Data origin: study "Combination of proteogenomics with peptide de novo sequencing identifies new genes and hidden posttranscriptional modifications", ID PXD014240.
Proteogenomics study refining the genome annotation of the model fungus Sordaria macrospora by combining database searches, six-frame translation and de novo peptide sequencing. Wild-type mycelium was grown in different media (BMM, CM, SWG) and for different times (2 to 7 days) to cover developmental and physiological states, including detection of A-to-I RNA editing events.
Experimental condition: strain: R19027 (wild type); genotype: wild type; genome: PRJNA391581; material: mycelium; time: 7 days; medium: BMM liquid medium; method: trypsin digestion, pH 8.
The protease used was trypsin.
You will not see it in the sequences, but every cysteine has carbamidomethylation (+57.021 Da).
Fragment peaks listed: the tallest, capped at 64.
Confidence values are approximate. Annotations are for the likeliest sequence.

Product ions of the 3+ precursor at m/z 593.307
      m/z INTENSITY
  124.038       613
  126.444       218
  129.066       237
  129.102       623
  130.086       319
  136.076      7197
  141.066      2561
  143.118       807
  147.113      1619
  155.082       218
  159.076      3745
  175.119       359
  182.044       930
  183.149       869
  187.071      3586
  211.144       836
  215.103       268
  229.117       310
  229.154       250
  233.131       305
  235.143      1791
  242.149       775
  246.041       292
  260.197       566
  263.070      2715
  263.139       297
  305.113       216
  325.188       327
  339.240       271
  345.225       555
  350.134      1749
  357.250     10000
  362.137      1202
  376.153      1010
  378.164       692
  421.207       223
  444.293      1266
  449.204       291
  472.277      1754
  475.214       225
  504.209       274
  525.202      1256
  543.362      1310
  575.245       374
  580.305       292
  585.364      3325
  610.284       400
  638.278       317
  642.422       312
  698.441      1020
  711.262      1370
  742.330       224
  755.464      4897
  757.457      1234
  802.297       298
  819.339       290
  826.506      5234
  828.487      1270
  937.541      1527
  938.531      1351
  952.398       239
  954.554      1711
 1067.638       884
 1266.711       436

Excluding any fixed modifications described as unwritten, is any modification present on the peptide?
Yes (oxidation on M6).

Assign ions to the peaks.
147.11 = y1 +K; 260.20 = y2 +L; 357.25 = y3 +P; 472.28 = y4 +D; 585.36 = y5 +L; 698.44 = y6 +I; 755.46 = y7 +G; 826.51 = y8 +A; 954.55 = y9 +Q; 1067.64 = y10 +I; 187.07 = b2 +GE; 350.13 = b3 +Y; 449.20 = b4 +V; 711.26 = b6 +DM[+15.9949]; 952.40 = b8 +IQ; 129.10 = y1-H2O; 130.09 = y1-NH3; 339.24 = y3-H2O; 937.54 = y9-NH3; 159.08 = a2; 421.21 = a4; 129.07 = internal AG; 183.15 = internal PL-CO; 211.14 = internal PL; 215.10 = internal VD; 229.12 = internal LD; 235.14 = internal YV-CO; 242.15 = internal IQ; 263.07 = internal DM[+15.9949]; 263.14 = internal YV; 362.14 = internal VDM[+15.9949]; 376.15 = internal DM[+15.9949]I; 378.16 = internal YVD; 504.21 = internal DM[+15.9949]IQ; 525.20 = internal YVDM[+15.9949]; 136.08 = immonium Y

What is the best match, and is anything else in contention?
{"GEYVDM[+15.9949]IQAGILDPLK": "99%"}

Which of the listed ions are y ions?
y1, y2, y3, y4, y5, y6, y7, y8, y9 and y10.

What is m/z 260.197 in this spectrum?
The peak at m/z 260.197 is y2: the last 2 residues (LK), charge 1+.

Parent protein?
Heat shock protein 60 (SMACR_02337, A0A8S8ZTK5), residues 511 to 526.